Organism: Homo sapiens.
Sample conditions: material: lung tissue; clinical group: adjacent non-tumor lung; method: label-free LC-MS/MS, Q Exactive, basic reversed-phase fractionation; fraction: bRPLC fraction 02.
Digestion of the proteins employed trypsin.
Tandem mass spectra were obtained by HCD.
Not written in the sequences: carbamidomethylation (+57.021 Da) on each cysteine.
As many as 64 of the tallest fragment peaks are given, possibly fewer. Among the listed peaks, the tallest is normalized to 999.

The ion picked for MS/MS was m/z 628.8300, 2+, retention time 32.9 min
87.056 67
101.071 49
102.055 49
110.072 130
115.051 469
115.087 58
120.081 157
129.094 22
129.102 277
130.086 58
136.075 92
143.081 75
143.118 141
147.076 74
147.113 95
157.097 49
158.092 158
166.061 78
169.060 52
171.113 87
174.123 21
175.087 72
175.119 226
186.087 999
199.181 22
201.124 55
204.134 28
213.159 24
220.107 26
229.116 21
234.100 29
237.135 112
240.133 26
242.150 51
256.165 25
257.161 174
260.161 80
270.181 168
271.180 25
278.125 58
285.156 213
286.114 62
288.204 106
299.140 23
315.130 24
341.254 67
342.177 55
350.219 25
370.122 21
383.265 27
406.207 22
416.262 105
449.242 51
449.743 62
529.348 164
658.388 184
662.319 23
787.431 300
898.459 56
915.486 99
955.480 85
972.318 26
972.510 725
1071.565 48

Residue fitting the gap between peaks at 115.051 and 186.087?
The residue matching the gap of 71.036 is alanine (A), residue mass 71.037.

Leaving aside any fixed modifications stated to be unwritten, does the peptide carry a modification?
Yes, the peptide bears carbamylation on the N-terminus.

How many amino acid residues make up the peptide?
11 amino acid residues.

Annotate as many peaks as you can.
a1 = 87.056; Imm-Q = 101.071; Imm-E = 102.055; b1 = 115.051; int(VG-CO) = 129.102; int(AV-CO) = 143.118; int(VG) = 157.097; a2 = 158.092; int(AV) = 171.113; y1 = 175.119; b2 = 186.087; int(IQ) = 242.150; a3 = 257.161; y2-NH3 = 271.180; b3 = 285.156; y2 = 288.204; int(GQE) = 315.130; b4 = 342.177; y3 = 416.262; y7-H2O(2+) = 449.242; y4 = 529.348; y5 = 658.388; y6 = 787.431; y7-NH3 = 898.459; y7 = 915.486; y8-NH3 = 955.480; y8 = 972.510

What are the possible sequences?
(+43.01)-AAVGQEEIQLR
Posterior probability: 90%

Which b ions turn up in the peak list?
b1, b2, b3 and b4.

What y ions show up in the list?
y1, y2, y3, y4, y5, y6, y7 and y8.

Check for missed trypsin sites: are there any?
Missed sites: 0.